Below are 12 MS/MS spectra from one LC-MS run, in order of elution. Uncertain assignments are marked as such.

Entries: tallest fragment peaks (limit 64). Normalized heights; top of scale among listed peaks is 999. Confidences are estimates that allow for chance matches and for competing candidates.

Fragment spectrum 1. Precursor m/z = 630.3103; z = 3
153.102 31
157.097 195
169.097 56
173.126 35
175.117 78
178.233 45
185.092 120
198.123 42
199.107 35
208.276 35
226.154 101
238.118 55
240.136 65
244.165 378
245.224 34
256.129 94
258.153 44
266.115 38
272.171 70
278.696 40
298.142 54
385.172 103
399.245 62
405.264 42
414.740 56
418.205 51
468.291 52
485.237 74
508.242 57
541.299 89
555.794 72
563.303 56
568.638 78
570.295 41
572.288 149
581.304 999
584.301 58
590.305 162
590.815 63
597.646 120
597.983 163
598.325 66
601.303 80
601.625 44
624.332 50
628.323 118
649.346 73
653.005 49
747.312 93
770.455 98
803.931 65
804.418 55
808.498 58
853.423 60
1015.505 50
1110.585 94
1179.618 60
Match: SPAEVKS(+79.97)PGEAKSPAEPK
Chance of being right: 90%
Not ruled out: none close
Modified residues: phosphorylation on S7 | Precursor mass error: +5.9 ppm | Explained intensity: 35% | Cleavages seen: 6 of 17 | Stretches of unproven order: S1-P2, V5-S7, P8-S13, P14-E16, P17-K18
Identified fragments: 157.097 [a2], 185.092 [b2], 226.154 [y2-H2O], 238.118 [b3-H2O], 244.165 [y2], 256.129 [b3], 298.142 [internal-PAE], 385.172 [b4], 541.299 [y5], 555.794 [y11²⁺], 590.305 [y12-H3PO4²⁺], 597.646 [parent-H3PO4³⁺], 597.983 [parent-H3PO4³⁺ isotope], 803.931 [y16-H3PO4²⁺], 1110.585 [y11]

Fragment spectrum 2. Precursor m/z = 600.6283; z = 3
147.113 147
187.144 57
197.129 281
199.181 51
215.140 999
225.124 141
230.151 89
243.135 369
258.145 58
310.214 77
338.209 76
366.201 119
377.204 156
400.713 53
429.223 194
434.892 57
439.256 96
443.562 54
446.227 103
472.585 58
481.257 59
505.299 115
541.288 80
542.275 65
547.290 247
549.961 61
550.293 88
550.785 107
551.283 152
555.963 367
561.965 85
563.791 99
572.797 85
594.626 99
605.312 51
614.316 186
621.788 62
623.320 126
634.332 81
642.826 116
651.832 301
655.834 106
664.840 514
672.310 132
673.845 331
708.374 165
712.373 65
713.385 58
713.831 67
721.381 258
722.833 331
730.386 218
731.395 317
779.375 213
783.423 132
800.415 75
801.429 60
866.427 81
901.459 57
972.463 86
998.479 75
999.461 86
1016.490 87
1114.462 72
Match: ELITTKDTS(+79.97)PEKTEK
Chance of being right: 98%
Not ruled out: none close
Modified residues: phosphorylation on S9 | Precursor mass error: +1.6 ppm | Explained intensity: 53% | Cleavages seen: 9 of 14 | Stretches of unproven order: E1-L2, D7-S9, P10-E11, T13-E14
Identified fragments: 147.113 [y1], 215.140 [a2], 225.124 [b2-H2O], 230.151 [internal-TK], 243.135 [b2], 258.145 [y2-H2O], 338.209 [b3-H2O], 366.201 [y6²⁺], 377.204 [y3], 400.713 [y7-H3PO4²⁺], 439.256 [b4-H2O], 446.227 [internal-TTKD], 505.299 [y4], 572.797 [y10-H3PO4²⁺], 594.626 [parent-H2O³⁺], 621.788 [y10²⁺], 623.320 [y11-H3PO4²⁺], 672.310 [y11²⁺], 673.845 [y12-H3PO4²⁺], 713.385 [y6-H2O], 713.831 [y12-H2O²⁺], 722.833 [y12²⁺], 730.386 [y13-H3PO4²⁺], 731.395 [y6], 779.375 [y13²⁺], 783.423 [b7-H2O], 800.415 [y7-H3PO4], 901.459 [y8-H3PO4], 1016.490 [y9-H3PO4], 1114.462 [y9]

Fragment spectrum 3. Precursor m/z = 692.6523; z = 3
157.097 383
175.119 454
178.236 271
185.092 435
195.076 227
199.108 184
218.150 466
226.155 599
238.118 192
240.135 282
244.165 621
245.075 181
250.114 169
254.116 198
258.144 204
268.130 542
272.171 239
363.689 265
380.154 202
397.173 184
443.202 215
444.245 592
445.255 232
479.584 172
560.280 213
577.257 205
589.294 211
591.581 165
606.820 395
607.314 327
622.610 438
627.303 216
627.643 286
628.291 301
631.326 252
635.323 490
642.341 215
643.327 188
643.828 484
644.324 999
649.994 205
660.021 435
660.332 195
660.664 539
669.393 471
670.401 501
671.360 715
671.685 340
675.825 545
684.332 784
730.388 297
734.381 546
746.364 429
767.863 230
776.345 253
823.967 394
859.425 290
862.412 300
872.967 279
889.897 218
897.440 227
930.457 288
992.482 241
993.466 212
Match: SPS(+79.97)QEPSAPGKAEAVGEQAR
Chance of being right: 90%
Not ruled out: S(+79.97)PSQEPSAPGKAEAVGEQAR (5%)
Modified residues: phosphorylation on S3 | Precursor mass error: +1.4 ppm | Explained intensity: 18% | Cleavages seen: 9 of 19 | Stretches of unproven order: S1-P2, S3-E5, P6-S7, P9-K11, A14-V15, G16-A19
Identified fragments for the first candidate: 157.097 [a2], 175.119 [y1], 185.092 [b2], 254.116 [b3-H3PO4], 560.280 [y5], 606.820 [y12²⁺], 642.341 [y13²⁺], 730.388 [y7], 734.381 [y15²⁺], 859.425 [y8], 897.440 [y18-H3PO4²⁺], 930.457 [y9]

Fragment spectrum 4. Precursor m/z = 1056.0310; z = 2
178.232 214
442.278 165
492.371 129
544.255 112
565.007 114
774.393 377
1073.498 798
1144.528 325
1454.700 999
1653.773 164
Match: IKTDGAAPNVAPSDVGGGGGTNR
Chance of being right: 60%
Not ruled out: another sequence or form (40%)
Identified fragments: 544.255 [y6-NH3], 774.393 [y9], 1073.498 [y12], 1144.528 [y13], 1454.700 [y16], 1653.773 [y19]

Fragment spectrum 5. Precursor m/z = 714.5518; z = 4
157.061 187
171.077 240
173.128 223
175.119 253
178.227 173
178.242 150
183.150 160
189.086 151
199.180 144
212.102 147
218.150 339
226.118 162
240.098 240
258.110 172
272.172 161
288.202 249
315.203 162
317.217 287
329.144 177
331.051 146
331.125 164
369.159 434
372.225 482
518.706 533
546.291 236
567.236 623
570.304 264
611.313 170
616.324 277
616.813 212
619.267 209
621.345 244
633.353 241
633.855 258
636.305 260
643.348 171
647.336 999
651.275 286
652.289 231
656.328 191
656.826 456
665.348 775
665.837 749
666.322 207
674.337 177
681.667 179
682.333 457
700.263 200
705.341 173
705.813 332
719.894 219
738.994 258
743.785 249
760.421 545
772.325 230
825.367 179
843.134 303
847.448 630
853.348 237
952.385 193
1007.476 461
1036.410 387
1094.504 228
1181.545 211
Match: GM(+15.99)HM(+15.99)HQVGGS(+79.97)PPASSTSSC(+57.02)SLTNDVAK
Chance of being right: 98%
Not ruled out: none close
Modified residues: oxidation on M2, oxidation on M4, phosphorylation on S10 and carbamidomethylation on C19 | Precursor mass error: +2.1 ppm | Explained intensity: 37% | Cleavages seen: 12 of 26 | Stretches of unproven order: G1-V7, G8-A13, S15-T16, N23-D24, A26-K27
Identified fragments: 218.150 [y2], 317.217 [y3], 329.144 [internal-NDV], 331.125 [internal-TND], 518.706 [b10-H3PO4²⁺], 546.291 [y5], 567.236 [b11-H3PO4²⁺], 647.336 [y6], 651.275 [b13-H3PO4²⁺], 700.263 [b13²⁺], 743.785 [b14²⁺], 760.421 [y7], 847.448 [y8], 853.348 [b7], 1007.476 [y9], 1036.410 [b10-H3PO4], 1094.504 [y10], 1181.545 [y11]

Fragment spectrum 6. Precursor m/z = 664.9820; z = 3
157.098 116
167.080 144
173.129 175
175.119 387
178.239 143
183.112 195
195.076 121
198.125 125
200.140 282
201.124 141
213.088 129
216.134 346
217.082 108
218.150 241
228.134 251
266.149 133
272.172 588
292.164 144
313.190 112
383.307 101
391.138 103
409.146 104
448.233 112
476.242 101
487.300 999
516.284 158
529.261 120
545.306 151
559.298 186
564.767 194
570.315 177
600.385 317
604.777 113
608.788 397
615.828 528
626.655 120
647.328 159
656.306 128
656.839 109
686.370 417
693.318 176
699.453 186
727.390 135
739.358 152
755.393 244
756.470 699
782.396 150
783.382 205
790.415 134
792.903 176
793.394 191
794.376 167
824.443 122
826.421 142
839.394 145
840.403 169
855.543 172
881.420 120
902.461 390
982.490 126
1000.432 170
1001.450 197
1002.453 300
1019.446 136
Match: QVT(+79.97)PDGESDEVGVIPSKR
Chance of being right: 90%
Not ruled out: none close
Modified residues: phosphorylation on T3 | Precursor mass error: +2.0 ppm | Explained intensity: 28% | Cleavages seen: 8 of 17 | Stretches of unproven order: Q1-V2, P4-E10, P15-K17
Identified fragments: 175.119 [y1], 200.140 [a2], 228.134 [b2], 313.190 [internal-PSK], 391.138 [b3-H2O], 409.146 [b3], 487.300 [y4], 600.385 [y5], 699.453 [y6], 756.470 [y7], 792.903 [y15²⁺], 855.543 [y8]

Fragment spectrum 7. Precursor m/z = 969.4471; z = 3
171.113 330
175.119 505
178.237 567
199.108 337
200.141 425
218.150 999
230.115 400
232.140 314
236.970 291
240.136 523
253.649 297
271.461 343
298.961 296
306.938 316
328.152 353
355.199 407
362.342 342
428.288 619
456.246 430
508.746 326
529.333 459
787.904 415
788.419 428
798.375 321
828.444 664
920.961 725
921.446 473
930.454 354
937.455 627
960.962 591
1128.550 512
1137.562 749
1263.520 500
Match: TPEKLDNTPAS(+79.97)PPRS(+79.97)PTEPSDTPIAK
Chance of being right: 50%
Not ruled out: TPEKLDNT(+79.97)PASPPRS(+79.97)PTEPSDTPIAK (15%); TPEKLDNTPAS(+79.97)PPRSPT(+79.97)EPSDTPIAK (10%); another sequence or form (25%)
Identified fragments for the first candidate: 171.113 [a2], 199.108 [b2], 200.141 [y2-H2O], 218.150 [y2], 328.152 [b3], 355.199 [internal-PEK], 428.288 [y4], 456.246 [b4], 529.333 [y5], 828.444 [y8]

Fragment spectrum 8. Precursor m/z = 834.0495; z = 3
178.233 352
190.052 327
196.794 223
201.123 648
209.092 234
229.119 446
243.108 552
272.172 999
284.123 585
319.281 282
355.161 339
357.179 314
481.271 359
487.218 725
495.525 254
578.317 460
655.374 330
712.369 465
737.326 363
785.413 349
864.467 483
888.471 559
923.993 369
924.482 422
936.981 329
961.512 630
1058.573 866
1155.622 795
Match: (+42.01)-M(+15.99)NSGT(+79.97)PPPSPSGPPPPPAPQPQAR
Chance of being right: 30%
Not ruled out: (+42.01)-M(+15.99)NSGTPPPS(+79.97)PSGPPPPPAPQPQAR (15%); (+42.01)-M(+15.99)NS(+79.97)GTPPPSPSGPPPPPAPQPQAR (5%); (+42.01)-M(+15.99)NSGTPPPSPS(+79.97)GPPPPPAPQPQAR (5%); another sequence or form (45%)
Identified fragments for the first candidate: 190.052 [b1], 481.271 [y9²⁺], 578.317 [y11²⁺], 864.467 [y8], 961.512 [y9], 1058.573 [y10], 1155.622 [y11]

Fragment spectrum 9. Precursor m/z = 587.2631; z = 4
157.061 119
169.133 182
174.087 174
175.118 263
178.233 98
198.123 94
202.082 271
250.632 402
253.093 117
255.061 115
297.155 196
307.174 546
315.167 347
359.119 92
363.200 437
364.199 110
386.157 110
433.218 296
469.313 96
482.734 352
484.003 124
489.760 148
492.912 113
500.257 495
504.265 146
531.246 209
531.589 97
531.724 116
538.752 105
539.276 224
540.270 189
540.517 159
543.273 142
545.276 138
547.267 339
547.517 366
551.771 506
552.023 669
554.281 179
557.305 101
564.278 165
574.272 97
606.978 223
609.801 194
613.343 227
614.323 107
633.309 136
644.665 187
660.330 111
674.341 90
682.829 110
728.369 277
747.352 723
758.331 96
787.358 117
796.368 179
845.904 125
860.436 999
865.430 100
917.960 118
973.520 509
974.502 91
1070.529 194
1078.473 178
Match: ASVGS(+79.97)PGGSSEAHMAEPTLSTHR
Chance of being right: 25%
Not ruled out: AS(+79.97)VGSPGGSSEAHMAEPTLSTHR (20%); ASVGSPGGS(+79.97)SEAHMAEPTLSTHR (5%); ASVGSPGGSS(+79.97)EAHMAEPTLSTHR (5%); another sequence or form (45%)
Identified fragments for the first candidate: 175.118 [y1], 250.632 [y4²⁺], 297.155 [b4-H2O], 307.174 [y5²⁺], 315.167 [b4], 500.257 [y4], 613.343 [y5]
Likely also present: NSLLNEDLEK/2 at m/z 587.80, with 202.082 [b2], 504.265 [y4], 633.309 [y5], 747.352 [y6], 860.436 [y7], 973.520 [y8]

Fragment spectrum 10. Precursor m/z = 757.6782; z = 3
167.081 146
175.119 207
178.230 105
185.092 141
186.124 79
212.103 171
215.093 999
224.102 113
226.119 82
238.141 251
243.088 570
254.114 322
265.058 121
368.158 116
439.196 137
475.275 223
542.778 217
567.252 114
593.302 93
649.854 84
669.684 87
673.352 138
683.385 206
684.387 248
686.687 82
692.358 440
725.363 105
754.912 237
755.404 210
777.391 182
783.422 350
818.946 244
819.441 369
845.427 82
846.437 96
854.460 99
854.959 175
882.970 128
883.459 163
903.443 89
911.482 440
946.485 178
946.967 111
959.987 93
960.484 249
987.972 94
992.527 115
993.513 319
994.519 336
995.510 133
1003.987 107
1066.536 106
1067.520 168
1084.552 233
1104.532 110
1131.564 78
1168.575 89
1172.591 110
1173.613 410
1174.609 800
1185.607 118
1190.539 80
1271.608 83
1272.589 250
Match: S(+79.97)PSGGAAGPLLTPS(+79.97)QSLDGSRR
Chance of being right: 55%
Not ruled out: S(+79.97)PSGGAAGPLLTPSQS(+79.97)LDGSRR (40%)
Identified fragments for the first candidate: 167.081 [b2-H3PO4], 175.119 [y1], 226.119 [internal-AGP], 238.141 [y4²⁺], 254.114 [b3-H3PO4], 265.058 [b2], 368.158 [b5-H3PO4], 439.196 [b6-H3PO4], 475.275 [y4], 542.778 [y10-H3PO4²⁺], 567.252 [b8-H3PO4], 593.302 [y11-H3PO4²⁺], 754.912 [y14-H3PO4²⁺], 777.391 [b10-H3PO4], 783.422 [y15-H3PO4²⁺], 818.946 [y16-H3PO4²⁺], 819.441 [y16-H3PO4²⁺ isotope], 854.460 [y17-H3PO4²⁺], 854.959 [y17-H3PO4²⁺ isotope], 882.970 [y18-H3PO4²⁺], 903.443 [y17²⁺], 911.482 [y19-H3PO4²⁺], 1003.987 [y20²⁺], 1084.552 [y10-H3PO4], 1185.607 [y11-H3PO4]

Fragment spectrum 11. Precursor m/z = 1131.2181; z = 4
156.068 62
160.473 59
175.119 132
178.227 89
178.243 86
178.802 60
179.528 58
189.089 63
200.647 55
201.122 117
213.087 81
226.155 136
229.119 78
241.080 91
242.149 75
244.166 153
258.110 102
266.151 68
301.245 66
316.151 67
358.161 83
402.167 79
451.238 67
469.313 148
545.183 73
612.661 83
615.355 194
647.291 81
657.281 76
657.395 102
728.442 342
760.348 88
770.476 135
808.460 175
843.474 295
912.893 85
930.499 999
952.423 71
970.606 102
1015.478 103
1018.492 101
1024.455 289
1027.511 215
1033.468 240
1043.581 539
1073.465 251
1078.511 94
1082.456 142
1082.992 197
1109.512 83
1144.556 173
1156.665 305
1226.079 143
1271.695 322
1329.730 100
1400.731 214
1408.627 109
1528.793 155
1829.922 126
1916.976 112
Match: EVEEDLDELY(+79.97)DSLEM(+15.99)Y(+79.97)NPSDSGPEMEETESILSTPKPK
Chance of being right: 10%
Not ruled out: EVEEDLDELYDS(+79.97)LEM(+15.99)YNPSDS(+79.97)GPEMEETESILSTPKPK (10%); EVEEDLDELYDS(+79.97)LEM(+15.99)YNPS(+79.97)DSGPEMEETESILSTPKPK (5%); EVEEDLDELYDSLEM(+15.99)YNPS(+79.97)DS(+79.97)GPEMEETESILSTPKPK (5%); another sequence or form (70%)
Identified fragments for the first candidate: 201.122 [a2], 226.155 [y2-H2O], 229.119 [b2], 244.166 [y2], 358.161 [b3], 469.313 [y4], 657.395 [y6], 770.476 [y7], 970.606 [y9], 1329.730 [y12]

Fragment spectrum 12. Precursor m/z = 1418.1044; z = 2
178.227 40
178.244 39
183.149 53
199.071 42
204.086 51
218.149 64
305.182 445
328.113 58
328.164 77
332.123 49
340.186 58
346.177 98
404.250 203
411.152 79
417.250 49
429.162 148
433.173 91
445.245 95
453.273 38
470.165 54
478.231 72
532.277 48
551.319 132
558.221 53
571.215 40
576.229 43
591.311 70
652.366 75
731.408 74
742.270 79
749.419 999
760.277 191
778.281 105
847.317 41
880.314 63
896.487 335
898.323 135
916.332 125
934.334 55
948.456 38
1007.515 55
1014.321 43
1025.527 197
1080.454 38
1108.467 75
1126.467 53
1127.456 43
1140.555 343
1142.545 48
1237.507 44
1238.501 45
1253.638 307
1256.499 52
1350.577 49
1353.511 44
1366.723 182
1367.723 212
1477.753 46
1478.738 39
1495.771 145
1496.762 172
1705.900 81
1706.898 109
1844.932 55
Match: ESETFSDS(+79.97)S(+79.97)PIEIIDEFPTFVSAK
Chance of being right: 30%
Not ruled out: ESETFS(+79.97)DSS(+79.97)PIEIIDEFPTFVSAK (25%); ES(+79.97)ETFSDSS(+79.97)PIEIIDEFPTFVSAK (20%); ESET(+79.97)FSDSS(+79.97)PIEIIDEFPTFVSAK (10%); another sequence or form (15%)
Identified fragments for the first candidate: 199.071 [b2-H2O], 218.149 [y2], 305.182 [y3], 328.113 [b3-H2O], 328.164 [internal-FPT-H2O], 340.186 [internal-PIE], 346.177 [internal-FPT], 404.250 [y4], 429.162 [b4-H2O], 445.245 [internal-PTFV], 453.273 [internal-PIEI], 532.277 [internal-PTFVS], 551.319 [y5], 576.229 [b5-H2O], 652.366 [y6], 731.408 [y7-H2O], 749.419 [y7], 778.281 [b7-H2O], 896.487 [y8], 1007.515 [y9-H2O], 1025.527 [y9], 1140.555 [y10], 1253.638 [y11], 1366.723 [y12], 1367.723 [y12 isotope], 1477.753 [y13-H2O], 1478.738 [y13-NH3], 1495.771 [y13], 1496.762 [y13 isotope], 1705.900 [y15], 1706.898 [y15 isotope]

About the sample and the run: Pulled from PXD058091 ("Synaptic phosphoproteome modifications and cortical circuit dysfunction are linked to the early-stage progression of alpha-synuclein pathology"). The sample analysed here came from Mus musculus. Conditions of this sample: strain: C57; material: sensorimotor cortex homogenate; treatment: monomeric alpha-synuclein (control); time: 3 months post-injection; extract: phosphopeptide enrichment (PolyMAC). enzyme=trypsin. Tandem mass spectra were obtained on Orbitrap Fusion Lumos by means of HCD fragmentation.